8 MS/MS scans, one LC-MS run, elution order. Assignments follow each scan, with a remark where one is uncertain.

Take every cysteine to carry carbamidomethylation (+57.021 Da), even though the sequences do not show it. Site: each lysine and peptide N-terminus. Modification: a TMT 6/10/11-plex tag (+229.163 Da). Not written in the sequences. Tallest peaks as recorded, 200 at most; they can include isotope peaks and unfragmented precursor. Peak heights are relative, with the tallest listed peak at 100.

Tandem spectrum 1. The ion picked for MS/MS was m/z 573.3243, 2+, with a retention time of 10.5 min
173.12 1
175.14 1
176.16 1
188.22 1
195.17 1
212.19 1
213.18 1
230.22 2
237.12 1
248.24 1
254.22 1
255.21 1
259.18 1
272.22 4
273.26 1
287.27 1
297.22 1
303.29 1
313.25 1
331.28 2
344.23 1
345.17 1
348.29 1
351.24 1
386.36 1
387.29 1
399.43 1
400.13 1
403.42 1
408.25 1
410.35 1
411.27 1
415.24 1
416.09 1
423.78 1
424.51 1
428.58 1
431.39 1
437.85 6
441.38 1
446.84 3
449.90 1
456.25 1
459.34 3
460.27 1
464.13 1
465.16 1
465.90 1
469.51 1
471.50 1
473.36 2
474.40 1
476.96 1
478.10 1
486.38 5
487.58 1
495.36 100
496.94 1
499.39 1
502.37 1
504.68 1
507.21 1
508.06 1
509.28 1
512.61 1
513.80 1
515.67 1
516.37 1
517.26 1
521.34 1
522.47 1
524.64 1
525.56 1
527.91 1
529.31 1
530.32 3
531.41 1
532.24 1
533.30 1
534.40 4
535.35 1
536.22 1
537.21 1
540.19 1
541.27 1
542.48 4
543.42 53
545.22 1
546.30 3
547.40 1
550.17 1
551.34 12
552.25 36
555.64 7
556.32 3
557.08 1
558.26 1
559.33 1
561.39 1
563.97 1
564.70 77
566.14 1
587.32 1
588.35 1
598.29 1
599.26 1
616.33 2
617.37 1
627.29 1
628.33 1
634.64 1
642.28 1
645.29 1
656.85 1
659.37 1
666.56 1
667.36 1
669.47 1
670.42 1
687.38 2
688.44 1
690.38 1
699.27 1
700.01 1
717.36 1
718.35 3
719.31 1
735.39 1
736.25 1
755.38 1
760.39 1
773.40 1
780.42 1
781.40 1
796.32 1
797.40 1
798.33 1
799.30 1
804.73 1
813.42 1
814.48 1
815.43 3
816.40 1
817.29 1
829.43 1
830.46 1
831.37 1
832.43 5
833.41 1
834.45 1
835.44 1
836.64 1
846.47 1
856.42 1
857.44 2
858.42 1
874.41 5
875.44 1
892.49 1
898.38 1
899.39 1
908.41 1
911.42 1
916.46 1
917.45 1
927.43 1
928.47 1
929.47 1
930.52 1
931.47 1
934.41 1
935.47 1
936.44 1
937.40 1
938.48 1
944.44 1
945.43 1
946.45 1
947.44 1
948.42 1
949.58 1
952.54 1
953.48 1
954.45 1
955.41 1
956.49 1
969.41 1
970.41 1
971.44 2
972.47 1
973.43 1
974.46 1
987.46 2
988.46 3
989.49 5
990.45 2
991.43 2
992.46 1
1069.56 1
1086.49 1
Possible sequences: {"TQAGMRPR": "99%"}
Elemental formula: C44[13C]4H85N16[15N]O13S
Precursor neutral mass: 1144.634 Da
Ion assignments: 272.22 [y(2)], 331.28 [b(1)], 437.85 [b(6)²⁺], 459.34 [b(2)], 460.27 [b(2) isotope], 486.38 [b(7)²⁺], 530.32 [b(3)], 531.41 [b(3) isotope], 564.70 [precursor-H2O²⁺], 616.33 [y(5)], 617.37 [y(5) isotope], 687.38 [y(6)], 688.44 [y(6) isotope], 718.35 [b(5)], 719.31 [b(5) isotope], 815.43 [y(7)], 816.40 [y(7) isotope], 857.44 [b(6)-NH3], 858.42 [b(6)-NH3 isotope], 874.41 [b(6)], 875.44 [b(6) isotope]

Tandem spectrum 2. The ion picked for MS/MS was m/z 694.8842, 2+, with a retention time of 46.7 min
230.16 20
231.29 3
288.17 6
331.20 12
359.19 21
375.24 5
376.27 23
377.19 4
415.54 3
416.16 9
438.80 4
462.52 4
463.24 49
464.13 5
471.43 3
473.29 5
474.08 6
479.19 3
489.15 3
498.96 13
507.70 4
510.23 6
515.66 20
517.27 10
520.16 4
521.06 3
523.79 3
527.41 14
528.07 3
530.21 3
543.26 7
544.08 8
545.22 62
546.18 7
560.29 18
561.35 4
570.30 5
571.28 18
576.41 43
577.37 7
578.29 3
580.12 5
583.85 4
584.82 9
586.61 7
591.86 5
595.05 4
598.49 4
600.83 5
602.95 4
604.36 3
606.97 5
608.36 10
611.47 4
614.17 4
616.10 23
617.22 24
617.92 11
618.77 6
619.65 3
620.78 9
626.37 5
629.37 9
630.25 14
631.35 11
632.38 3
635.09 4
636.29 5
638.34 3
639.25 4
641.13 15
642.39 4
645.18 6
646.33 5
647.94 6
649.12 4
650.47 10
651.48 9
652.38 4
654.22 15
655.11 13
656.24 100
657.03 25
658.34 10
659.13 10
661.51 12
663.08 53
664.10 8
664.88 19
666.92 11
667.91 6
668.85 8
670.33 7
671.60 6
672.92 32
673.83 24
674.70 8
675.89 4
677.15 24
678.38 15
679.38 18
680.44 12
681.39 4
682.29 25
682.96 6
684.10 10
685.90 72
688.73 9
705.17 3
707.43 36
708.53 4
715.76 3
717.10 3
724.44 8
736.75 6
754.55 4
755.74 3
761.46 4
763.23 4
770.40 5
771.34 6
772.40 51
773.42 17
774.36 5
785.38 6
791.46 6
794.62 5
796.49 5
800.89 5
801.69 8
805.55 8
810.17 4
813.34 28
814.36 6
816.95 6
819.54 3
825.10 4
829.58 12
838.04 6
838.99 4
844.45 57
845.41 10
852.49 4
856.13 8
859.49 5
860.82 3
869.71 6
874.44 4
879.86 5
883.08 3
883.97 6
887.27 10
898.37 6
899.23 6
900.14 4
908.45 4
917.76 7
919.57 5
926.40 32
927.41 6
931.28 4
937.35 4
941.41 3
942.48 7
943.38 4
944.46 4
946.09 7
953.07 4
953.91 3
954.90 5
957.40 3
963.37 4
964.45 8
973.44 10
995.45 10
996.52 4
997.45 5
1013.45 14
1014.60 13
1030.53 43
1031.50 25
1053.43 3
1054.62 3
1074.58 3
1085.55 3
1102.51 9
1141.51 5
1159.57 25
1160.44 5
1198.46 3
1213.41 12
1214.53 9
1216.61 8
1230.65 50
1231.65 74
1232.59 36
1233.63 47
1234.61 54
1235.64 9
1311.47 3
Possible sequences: {"EGEHMLSK": "99%"}
Elemental formula: C54[13C]8H103N13[15N]2O18S
Precursor neutral mass: 1387.754 Da
Ion assignments: 331.20 [a(1)], 359.19 [b(1)], 376.27 [y(1)], 377.19 [y(1) isotope], 416.16 [b(2)], 463.24 [y(2)], 464.13 [y(2) isotope], 517.27 [a(3)], 545.22 [b(3)], 546.18 [b(3) isotope], 576.41 [y(3)], 577.37 [y(3) isotope], 682.29 [b(4)], 685.90 [precursor-H2O²⁺], 707.43 [y(4)], 708.53 [y(4) isotope], 813.34 [b(5)], 814.36 [b(5) isotope], 844.45 [y(5)], 845.41 [y(5) isotope], 908.45 [b(6)-H2O], 926.40 [b(6)], 927.41 [b(6) isotope], 973.44 [y(6)], 995.45 [b(7)-H2O], 996.52 [b(7)-H2O isotope], 1013.45 [b(7)], 1030.53 [y(7)], 1031.50 [y(7) isotope]

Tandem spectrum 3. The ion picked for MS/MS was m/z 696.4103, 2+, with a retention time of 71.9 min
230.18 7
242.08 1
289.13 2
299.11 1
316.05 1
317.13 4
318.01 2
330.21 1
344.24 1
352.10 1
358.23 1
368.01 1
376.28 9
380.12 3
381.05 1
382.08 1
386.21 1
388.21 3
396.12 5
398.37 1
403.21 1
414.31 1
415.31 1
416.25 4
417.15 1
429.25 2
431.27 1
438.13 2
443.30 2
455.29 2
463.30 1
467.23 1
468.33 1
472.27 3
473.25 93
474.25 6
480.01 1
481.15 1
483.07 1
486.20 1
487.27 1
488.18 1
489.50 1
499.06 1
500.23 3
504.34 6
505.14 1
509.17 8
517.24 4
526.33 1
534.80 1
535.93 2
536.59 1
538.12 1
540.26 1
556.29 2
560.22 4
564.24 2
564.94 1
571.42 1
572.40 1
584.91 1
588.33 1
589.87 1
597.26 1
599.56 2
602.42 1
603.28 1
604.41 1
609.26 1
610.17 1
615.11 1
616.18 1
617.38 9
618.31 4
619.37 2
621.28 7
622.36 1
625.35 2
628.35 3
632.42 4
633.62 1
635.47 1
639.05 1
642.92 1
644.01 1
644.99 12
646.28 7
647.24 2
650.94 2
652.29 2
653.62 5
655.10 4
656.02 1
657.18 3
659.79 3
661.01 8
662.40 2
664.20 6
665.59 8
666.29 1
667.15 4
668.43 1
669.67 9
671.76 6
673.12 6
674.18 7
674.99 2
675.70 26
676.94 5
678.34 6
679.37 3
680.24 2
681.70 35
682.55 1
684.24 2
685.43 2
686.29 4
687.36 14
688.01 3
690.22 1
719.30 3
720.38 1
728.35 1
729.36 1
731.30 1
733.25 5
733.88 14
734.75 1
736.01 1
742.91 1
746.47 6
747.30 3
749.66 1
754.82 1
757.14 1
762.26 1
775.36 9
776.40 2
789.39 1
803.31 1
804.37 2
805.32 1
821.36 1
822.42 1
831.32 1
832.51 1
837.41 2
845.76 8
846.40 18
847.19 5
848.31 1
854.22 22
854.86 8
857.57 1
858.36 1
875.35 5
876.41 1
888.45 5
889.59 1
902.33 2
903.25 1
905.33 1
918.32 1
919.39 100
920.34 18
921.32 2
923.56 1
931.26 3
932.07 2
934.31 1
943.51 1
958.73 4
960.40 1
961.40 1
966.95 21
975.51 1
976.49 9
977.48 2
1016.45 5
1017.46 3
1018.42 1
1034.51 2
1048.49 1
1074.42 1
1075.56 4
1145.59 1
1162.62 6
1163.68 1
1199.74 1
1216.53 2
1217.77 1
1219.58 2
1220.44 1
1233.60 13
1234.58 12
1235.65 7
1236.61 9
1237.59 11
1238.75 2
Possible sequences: {"SVTEEIQK": "90%"}
Elemental formula: C55[13C]8H108N12[15N]2O20
Precursor neutral mass: 1390.806 Da
Ion assignments: 317.13 [b(1)], 376.28 [y(1)], 388.21 [a(2)], 416.25 [b(2)], 417.15 [b(2) isotope], 504.34 [y(2)], 517.24 [b(3)], 617.38 [y(3)], 628.35 [b(4)-H2O], 646.28 [b(4)], 647.24 [b(4) isotope], 687.36 [precursor-H2O²⁺], 746.47 [y(4)], 747.30 [y(4) isotope], 775.36 [b(5)], 776.40 [b(5) isotope], 875.35 [y(5)], 876.41 [y(5) isotope], 888.45 [b(6)], 889.59 [b(6) isotope], 976.49 [y(6)], 977.48 [y(6) isotope], 1016.45 [b(7)], 1017.46 [b(7) isotope], 1075.56 [y(7)]

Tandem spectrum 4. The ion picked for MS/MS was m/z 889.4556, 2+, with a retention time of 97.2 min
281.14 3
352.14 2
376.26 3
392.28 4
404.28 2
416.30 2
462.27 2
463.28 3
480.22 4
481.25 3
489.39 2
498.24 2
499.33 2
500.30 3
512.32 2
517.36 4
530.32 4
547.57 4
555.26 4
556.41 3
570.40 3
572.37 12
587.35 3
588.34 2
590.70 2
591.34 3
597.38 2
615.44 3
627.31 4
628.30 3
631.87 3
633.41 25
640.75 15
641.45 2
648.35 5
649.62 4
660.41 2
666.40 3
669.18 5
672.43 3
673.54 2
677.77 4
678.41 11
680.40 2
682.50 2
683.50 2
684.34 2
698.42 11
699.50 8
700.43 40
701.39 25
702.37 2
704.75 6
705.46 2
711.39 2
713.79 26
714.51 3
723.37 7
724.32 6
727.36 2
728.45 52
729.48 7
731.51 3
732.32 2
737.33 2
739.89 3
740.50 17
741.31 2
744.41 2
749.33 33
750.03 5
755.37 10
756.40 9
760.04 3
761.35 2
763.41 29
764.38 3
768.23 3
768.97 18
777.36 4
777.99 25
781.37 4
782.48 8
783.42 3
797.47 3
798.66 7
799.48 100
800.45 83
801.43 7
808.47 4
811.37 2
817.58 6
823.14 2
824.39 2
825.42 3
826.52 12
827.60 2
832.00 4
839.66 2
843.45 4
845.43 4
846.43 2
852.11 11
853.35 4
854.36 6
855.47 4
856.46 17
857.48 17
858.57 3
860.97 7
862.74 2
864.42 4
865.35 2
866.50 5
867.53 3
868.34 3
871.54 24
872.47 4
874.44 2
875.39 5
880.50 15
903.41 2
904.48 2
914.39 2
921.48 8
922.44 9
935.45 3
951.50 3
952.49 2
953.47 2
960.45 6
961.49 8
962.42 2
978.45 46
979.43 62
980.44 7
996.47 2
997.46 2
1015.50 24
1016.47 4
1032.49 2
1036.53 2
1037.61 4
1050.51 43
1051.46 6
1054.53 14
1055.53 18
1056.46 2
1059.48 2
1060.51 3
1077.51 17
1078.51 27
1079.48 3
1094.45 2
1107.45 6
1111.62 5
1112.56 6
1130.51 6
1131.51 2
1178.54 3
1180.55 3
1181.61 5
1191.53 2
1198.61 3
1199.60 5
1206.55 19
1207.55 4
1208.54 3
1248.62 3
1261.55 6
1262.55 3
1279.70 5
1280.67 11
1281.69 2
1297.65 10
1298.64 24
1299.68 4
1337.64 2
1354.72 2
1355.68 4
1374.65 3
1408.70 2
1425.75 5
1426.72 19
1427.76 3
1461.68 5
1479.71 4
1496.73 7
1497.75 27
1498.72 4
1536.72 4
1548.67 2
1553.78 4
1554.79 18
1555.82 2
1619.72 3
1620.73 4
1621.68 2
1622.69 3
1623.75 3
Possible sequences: {"SSLMDTADGVPVNSR": "60%", "SSLMDTDAGVPVNSR": "30%"}
Precursor neutral mass: 1776.897 Da
Ion assignments for the first candidate: 404.28 [b(2)], 499.33 [b(3)-H2O], 517.36 [b(3)], 555.26 [y(5)-NH3], 572.37 [y(5)], 648.35 [b(4)], 711.39 [y(7)-NH3], 728.45 [y(7)], 729.48 [y(7) isotope], 763.41 [b(5)], 764.38 [b(5) isotope], 825.42 [y(8)-H2O], 826.52 [y(8)-NH3], 827.60 [y(8)-NH3 isotope], 843.45 [y(8)], 864.42 [b(6)], 865.35 [b(6) isotope], 880.50 [precursor-H2O²⁺], 914.39 [y(9)], 935.45 [b(7)], 1015.50 [y(10)], 1016.47 [y(10) isotope], 1032.49 [b(8)-H2O], 1050.51 [b(8)], 1051.46 [b(8) isotope], 1107.45 [b(9)], 1112.56 [y(11)-H2O], 1130.51 [y(11)], 1131.51 [y(11) isotope], 1206.55 [b(10)], 1207.55 [b(10) isotope], 1261.55 [y(12)], 1262.55 [y(12) isotope], 1374.65 [y(13)], 1461.68 [y(14)]

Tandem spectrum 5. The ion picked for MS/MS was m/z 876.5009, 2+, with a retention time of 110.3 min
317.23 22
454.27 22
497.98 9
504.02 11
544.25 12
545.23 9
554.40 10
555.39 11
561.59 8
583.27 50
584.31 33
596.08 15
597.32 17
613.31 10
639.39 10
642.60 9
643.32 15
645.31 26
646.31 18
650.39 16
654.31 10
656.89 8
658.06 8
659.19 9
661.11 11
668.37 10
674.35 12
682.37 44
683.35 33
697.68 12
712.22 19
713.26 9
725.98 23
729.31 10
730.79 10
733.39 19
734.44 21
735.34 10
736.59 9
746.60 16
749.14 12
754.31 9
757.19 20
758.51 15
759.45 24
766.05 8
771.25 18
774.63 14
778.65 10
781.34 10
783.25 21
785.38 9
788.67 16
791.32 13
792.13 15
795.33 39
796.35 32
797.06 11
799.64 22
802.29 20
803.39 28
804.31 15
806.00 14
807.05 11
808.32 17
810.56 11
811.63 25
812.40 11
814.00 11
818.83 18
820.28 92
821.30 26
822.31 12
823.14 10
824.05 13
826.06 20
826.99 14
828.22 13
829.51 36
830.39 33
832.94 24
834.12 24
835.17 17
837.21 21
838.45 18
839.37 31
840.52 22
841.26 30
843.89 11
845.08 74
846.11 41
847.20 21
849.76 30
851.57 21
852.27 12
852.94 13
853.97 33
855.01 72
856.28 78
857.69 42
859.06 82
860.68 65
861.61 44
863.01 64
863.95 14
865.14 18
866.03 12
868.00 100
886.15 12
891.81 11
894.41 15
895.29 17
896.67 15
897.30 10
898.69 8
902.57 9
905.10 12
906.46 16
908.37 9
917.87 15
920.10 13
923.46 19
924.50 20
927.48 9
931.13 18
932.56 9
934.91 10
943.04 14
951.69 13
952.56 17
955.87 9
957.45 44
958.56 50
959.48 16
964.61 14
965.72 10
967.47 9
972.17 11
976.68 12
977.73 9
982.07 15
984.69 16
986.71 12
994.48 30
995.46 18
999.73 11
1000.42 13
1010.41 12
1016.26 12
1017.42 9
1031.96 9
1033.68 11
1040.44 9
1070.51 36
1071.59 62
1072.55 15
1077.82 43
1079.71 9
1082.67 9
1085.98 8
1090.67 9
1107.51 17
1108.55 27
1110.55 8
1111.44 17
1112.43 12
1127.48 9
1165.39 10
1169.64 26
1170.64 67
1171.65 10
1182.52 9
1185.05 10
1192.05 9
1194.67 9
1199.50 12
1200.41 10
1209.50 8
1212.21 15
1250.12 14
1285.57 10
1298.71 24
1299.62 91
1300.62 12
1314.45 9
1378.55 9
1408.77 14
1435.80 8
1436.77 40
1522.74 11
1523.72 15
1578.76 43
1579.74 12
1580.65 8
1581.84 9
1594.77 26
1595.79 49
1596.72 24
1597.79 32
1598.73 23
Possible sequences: {"SHEVIQALTAQGIR": "99%"}
Elemental formula: C73[13C]4H131N22[15N]O23
Precursor neutral mass: 1750.987 Da
Ion assignments: 317.23 [b(1)], 454.27 [b(2)], 544.25 [y(5)], 583.27 [b(3)], 645.31 [y(6)], 654.31 [a(4)], 682.37 [b(4)], 758.51 [y(7)], 795.33 [b(5)], 829.51 [y(8)], 906.46 [b(6)-NH3], 923.46 [b(6)], 957.45 [y(9)], 994.48 [b(7)], 995.46 [b(7) isotope], 1070.51 [y(10)], 1107.51 [b(8)], 1169.64 [y(11)], 1298.71 [y(12)], 1435.80 [y(13)]

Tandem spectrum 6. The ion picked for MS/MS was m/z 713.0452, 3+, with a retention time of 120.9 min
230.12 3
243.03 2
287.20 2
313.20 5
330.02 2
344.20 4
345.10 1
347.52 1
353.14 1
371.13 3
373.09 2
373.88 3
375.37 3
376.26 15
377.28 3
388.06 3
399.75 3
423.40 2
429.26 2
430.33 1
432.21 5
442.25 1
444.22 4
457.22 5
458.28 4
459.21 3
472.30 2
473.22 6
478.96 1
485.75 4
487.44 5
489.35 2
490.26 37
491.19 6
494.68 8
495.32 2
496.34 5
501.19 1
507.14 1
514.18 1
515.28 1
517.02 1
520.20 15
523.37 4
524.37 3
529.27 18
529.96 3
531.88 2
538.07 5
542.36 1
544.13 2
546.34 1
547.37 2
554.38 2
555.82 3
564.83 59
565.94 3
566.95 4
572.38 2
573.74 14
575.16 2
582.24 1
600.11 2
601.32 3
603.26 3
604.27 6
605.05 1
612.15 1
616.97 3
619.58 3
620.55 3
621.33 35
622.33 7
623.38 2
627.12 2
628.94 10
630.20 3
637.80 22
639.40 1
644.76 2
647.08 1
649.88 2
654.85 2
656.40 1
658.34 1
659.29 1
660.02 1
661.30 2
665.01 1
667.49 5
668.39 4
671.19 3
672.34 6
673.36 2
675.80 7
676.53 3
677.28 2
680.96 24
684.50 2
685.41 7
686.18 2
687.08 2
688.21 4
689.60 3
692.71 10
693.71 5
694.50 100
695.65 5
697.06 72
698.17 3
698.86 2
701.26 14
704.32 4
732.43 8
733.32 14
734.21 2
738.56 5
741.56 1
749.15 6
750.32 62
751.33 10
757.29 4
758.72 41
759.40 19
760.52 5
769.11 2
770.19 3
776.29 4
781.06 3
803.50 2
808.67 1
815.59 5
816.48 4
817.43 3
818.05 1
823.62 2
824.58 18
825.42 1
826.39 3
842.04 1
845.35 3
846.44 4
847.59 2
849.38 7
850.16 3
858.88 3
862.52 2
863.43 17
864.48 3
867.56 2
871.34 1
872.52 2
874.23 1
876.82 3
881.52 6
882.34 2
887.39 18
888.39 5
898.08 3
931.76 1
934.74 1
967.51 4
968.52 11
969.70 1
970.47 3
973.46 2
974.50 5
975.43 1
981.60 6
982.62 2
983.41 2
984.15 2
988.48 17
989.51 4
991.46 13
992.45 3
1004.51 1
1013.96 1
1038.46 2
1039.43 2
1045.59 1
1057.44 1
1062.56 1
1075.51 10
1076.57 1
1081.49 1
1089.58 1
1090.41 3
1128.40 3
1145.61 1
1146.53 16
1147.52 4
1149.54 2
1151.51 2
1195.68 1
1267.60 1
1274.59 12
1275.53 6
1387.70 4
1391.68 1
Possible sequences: {"LEEASGATSAQIEMNK": "99%"}
Elemental formula: C84[13C]8H155N21[15N]2O32S
Precursor neutral mass: 2136.114 Da
Ion assignments: 376.26 [y(1)], 377.28 [y(1) isotope], 490.26 [y(2)], 491.19 [y(2) isotope], 529.27 [b(9)-H2O²⁺], 564.83 [b(10)-H2O²⁺], 573.74 [b(10)²⁺], 601.32 [b(3)], 621.33 [y(3)], 622.33 [y(3) isotope], 628.94 [b(11)-H2O²⁺], 637.80 [b(11)²⁺], 672.34 [b(4)], 673.36 [b(4) isotope], 680.96 [y(11)-H2O²⁺], 694.50 [b(12)²⁺], 733.32 [y(12)²⁺ or y(4)-NH3], 750.32 [y(4)], 751.33 [y(4) isotope], 758.72 [b(13)²⁺], 759.40 [b(5)], 760.52 [b(5) isotope], 824.58 [b(14)²⁺ or y(14)-H2O²⁺], 846.44 [y(5)-NH3], 847.59 [y(5)-NH3 isotope], 863.43 [y(5)], 864.48 [y(5) isotope], 887.39 [b(7)], 888.39 [b(7) isotope], 974.50 [y(6)-NH3], 975.43 [y(6)-NH3 isotope], 988.48 [b(8)], 989.51 [b(8) isotope], 991.46 [y(6)], 992.45 [y(6) isotope], 1075.51 [b(9)], 1076.57 [b(9) isotope], 1146.53 [b(10)], 1147.52 [b(10) isotope], 1274.59 [b(11)], 1275.53 [b(11) isotope], 1387.70 [b(12)]

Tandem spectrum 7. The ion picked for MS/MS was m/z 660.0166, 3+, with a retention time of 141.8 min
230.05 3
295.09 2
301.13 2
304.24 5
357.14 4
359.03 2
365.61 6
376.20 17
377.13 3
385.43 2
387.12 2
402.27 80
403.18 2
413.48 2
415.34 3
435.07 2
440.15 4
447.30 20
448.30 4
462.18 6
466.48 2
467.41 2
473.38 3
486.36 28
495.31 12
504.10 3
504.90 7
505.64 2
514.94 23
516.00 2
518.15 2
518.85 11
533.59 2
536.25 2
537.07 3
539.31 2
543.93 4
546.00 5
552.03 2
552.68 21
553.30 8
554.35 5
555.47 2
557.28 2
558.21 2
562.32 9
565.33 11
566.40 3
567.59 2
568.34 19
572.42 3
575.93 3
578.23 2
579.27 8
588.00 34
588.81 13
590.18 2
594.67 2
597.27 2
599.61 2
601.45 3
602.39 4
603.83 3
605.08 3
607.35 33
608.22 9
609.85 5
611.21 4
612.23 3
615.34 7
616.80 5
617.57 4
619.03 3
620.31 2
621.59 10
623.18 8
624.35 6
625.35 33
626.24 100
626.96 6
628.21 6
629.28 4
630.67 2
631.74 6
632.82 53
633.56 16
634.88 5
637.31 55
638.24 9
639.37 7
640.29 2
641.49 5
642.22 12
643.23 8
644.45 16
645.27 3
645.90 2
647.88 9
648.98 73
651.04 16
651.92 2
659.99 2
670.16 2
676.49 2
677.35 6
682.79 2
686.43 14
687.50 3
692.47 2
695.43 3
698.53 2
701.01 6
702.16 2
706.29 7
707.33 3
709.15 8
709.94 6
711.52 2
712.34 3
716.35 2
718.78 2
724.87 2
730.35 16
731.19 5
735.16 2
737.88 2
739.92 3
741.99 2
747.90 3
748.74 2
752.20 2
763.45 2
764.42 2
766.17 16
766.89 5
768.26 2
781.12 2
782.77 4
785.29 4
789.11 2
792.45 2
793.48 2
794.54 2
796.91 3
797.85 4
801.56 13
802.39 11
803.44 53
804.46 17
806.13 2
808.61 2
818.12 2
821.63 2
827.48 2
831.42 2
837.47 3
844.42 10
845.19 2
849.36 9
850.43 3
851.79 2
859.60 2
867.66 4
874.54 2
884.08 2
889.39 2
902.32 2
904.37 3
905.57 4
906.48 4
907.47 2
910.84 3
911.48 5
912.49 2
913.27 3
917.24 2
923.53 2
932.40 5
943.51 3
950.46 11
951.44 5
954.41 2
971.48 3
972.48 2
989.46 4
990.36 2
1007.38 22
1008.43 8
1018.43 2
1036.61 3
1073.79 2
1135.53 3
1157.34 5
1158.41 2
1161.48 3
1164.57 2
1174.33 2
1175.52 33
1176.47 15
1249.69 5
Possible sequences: {"EDIDFTGPAPVCAK": "99%"}
Elemental formula: C82[13C]8H142N18[15N]2O27S
Precursor neutral mass: 1977.028 Da
Ion assignments: 376.20 [y(1)], 377.13 [y(1) isotope], 402.27 [y(5)²⁺], 447.30 [y(2)], 448.30 [y(2) isotope], 486.36 [y(7)²⁺], 495.31 [b(7)-H2O²⁺], 514.94 [y(8)²⁺], 552.68 [b(8)²⁺], 565.33 [y(9)²⁺], 588.00 [b(9)²⁺], 607.35 [y(3)], 608.22 [y(3) isotope], 637.31 [b(10)²⁺], 686.43 [b(11)²⁺], 706.29 [y(4)], 707.33 [y(4) isotope], 766.17 [b(12)²⁺], 801.56 [y(13)-H2O²⁺ or b(13)²⁺], 803.44 [y(5)], 804.46 [y(5) isotope], 849.36 [b(5)], 850.43 [b(5) isotope], 950.46 [b(6)], 951.44 [b(6) isotope], 971.48 [y(7)], 972.48 [y(7) isotope], 1007.38 [b(7)], 1008.43 [b(7) isotope], 1175.52 [b(9)], 1176.47 [b(9) isotope]

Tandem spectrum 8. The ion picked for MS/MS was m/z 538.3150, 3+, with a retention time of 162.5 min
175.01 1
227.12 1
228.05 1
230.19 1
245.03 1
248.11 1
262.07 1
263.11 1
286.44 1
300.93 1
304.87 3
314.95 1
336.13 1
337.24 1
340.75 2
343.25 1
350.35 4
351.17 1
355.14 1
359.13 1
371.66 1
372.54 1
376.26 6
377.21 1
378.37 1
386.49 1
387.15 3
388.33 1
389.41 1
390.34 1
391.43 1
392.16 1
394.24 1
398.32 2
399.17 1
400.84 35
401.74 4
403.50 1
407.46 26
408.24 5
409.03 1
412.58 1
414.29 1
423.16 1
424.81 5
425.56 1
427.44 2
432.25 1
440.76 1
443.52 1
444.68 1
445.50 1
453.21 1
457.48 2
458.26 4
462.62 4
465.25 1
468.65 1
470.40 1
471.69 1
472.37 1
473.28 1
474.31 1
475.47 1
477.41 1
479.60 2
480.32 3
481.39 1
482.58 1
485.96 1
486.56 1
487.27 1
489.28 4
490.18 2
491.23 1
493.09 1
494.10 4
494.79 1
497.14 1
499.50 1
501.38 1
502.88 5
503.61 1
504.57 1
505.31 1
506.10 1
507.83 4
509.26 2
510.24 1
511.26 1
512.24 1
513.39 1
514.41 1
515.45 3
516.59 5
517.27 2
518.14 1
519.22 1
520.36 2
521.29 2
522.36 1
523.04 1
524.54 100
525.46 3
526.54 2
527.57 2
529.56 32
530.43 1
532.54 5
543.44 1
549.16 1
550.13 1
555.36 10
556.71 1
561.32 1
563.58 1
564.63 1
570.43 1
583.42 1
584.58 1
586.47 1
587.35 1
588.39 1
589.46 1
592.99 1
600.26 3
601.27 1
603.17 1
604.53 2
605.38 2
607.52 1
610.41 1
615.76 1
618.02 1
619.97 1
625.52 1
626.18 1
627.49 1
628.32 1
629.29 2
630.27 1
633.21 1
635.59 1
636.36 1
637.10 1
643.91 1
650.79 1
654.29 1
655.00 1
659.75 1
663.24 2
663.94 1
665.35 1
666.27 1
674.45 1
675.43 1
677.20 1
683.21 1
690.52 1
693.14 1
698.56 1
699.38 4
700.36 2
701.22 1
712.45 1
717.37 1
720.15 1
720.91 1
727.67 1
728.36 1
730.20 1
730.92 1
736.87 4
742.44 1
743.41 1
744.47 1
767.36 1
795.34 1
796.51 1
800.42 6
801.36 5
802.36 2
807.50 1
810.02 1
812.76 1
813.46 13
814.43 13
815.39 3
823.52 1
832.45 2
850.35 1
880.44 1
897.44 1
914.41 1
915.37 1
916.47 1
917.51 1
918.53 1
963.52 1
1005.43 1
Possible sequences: {"IPCVTPETVVIR": "90%"}
Elemental formula: C69[13C]4H126N17[15N]O20S
Precursor neutral mass: 1611.923 Da
Ion assignments: 387.15 [y(3)], 388.33 [y(3) isotope], 400.84 [b(5)²⁺], 407.46 [y(7)²⁺], 555.36 [b(8)-H2O²⁺], 600.26 [b(3)], 601.27 [b(3) isotope], 699.38 [b(4)], 700.36 [b(4) isotope], 800.42 [b(5)], 813.46 [y(7)]

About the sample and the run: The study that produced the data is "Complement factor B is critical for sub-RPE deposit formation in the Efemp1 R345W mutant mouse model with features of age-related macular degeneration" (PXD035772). Organism(s): Mus musculus. The digestion used trypsin. MS2 spectra: CID, acquired on Orbitrap Fusion Lumos. Fragments were measured at unit resolution, so match them within 0.5 m/z.